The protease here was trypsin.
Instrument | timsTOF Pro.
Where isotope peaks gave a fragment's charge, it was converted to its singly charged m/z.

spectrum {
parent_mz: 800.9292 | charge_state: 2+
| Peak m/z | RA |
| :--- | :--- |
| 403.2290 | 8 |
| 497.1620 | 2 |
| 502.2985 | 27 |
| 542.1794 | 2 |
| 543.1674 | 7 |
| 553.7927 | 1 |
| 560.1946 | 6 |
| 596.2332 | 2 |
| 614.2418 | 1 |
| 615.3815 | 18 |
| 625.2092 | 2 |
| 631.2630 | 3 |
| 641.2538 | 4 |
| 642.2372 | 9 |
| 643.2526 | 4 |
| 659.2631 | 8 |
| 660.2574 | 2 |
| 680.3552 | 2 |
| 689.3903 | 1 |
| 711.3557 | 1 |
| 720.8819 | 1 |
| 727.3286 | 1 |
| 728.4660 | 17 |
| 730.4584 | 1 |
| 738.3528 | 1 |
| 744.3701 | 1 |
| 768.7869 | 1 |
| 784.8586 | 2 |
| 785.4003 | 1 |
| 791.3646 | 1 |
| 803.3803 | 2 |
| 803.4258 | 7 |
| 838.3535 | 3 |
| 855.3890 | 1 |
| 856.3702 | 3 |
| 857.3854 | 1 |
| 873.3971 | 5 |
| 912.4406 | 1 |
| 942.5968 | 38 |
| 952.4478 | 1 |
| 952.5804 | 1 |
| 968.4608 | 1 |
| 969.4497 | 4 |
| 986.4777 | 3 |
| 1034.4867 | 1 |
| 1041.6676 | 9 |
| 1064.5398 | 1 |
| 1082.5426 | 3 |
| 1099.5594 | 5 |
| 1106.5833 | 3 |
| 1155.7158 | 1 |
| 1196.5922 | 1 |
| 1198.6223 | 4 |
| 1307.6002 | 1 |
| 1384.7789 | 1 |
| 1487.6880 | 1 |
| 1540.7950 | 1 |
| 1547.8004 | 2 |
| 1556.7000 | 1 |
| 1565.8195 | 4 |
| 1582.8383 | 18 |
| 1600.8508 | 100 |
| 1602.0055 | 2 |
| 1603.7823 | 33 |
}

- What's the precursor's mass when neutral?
  The calculation (m/z − 1.00728) × 2 returns 1599.844 Da.

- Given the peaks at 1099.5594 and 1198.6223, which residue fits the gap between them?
  Gap of 99.0629 observed, consistent with residue mass 99.0684 for valine (V).

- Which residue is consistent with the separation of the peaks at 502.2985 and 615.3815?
  Spacing 113.0830 -> leucine or isoleucine (L/I), residue mass 113.0841.

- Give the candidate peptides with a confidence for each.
  ESDNNVK(hib)LIVLDR
Confidence in the match: probable
Alternative assignments: n/a

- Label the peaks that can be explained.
  403.2290 [y3] | 502.2985 [y4] | 542.1794 [b5-H2O] | 543.1674 [b5-NH3] | 560.1946 [b5] | 615.3815 [y5] | 641.2538 [b6-H2O] | 642.2372 [b6-NH3] | 659.2631 [b6] | 728.4660 [y6] | 855.3890 [b7-H2O] | 856.3702 [b7-NH3] | 873.3971 [b7] | 942.5968 [y7] | 968.4608 [b8-H2O] | 969.4497 [b8-NH3] | 986.4777 [b8] | 1041.6676 [y8] | 1082.5426 [b9-NH3] | 1099.5594 [b9] | 1155.7158 [y9] | 1198.6223 [b10] | 1384.7789 [y11] | 1600.8508 [precursor]

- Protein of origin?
  Coatomer subunit beta (Copb1, Q9JIF7), residues 292 to 304.

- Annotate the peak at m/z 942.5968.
  m/z 942.5968 is labelled y7, which refers to the last 7 residues (KLIVLDR), charge 1+.

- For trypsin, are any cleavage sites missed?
  No, none.